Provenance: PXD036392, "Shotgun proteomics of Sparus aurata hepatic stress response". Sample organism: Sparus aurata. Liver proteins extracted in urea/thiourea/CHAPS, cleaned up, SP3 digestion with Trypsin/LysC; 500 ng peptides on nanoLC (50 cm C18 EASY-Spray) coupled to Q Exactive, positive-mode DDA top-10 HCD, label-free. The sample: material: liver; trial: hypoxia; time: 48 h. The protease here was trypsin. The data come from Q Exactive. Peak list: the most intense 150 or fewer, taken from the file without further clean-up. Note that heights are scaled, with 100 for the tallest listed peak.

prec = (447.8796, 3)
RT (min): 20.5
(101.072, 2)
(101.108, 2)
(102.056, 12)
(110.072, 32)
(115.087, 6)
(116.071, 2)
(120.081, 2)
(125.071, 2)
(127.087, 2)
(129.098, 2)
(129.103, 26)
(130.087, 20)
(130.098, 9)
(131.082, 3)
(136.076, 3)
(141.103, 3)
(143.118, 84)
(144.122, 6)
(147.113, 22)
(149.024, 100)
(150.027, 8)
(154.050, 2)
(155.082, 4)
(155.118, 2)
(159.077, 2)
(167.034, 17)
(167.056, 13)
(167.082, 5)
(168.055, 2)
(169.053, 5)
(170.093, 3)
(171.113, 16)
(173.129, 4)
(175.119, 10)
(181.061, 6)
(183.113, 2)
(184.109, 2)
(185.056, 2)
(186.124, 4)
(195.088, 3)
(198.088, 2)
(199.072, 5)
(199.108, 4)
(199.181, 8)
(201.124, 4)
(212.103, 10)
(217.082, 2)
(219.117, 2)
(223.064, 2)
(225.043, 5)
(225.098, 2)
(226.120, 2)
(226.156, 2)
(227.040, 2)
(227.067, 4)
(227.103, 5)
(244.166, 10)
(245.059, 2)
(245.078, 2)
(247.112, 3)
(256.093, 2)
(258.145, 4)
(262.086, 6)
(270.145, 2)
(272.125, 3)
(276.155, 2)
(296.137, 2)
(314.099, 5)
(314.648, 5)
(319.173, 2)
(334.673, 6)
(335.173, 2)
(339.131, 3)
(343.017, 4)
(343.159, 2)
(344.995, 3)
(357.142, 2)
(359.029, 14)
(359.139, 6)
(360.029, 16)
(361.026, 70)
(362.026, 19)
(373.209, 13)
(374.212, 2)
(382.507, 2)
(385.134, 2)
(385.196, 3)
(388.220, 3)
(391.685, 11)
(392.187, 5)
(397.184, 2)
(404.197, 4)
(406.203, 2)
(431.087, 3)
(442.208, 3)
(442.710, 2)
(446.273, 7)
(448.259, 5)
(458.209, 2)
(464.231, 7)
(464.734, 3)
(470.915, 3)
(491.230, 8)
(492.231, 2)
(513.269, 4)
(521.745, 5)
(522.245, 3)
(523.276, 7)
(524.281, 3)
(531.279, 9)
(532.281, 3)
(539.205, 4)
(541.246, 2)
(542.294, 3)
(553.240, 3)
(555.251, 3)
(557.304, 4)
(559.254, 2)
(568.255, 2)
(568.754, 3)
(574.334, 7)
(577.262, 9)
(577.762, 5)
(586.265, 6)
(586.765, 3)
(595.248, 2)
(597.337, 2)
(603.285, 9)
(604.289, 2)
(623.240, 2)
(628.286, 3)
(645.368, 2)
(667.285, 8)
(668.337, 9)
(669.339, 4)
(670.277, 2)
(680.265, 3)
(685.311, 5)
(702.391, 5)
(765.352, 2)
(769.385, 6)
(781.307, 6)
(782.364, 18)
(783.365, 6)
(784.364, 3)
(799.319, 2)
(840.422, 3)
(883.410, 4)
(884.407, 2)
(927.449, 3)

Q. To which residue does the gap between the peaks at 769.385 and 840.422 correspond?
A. With a residue mass of 71.037, alanine (A) matches the gap of 71.037.

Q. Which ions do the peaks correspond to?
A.
101.108	Imm-K
102.056	Imm-E
110.072	Imm-H
129.103	y1-H2O
130.087	y1-NH3
143.118	a2
144.122	a2 iso1
147.113	y1
171.113	b2
258.145	y2-H2O
276.155	y2
296.137	internal-THG
334.673	y6²⁺
335.173	y6²⁺ iso1
373.209	y3
374.212	y3 iso1
385.196	y7²⁺
397.184	internal-SATH
442.208	p-NH3³⁺
464.231	y9²⁺
464.734	y9²⁺ iso1
513.269	y5-H2O
521.745	y10²⁺
522.245	y10²⁺ iso1
531.279	y5
532.281	y5 iso1
577.262	y11-H2O²⁺
577.762	y11-H2O²⁺ iso1
586.265	y11²⁺
586.765	y11²⁺ iso1
668.337	y6
669.339	y6 iso1
769.385	y7
840.422	y8
927.449	y9

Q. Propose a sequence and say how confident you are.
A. GLEDSATHGTPEK
Match confidence: 0.99
Close rivals: none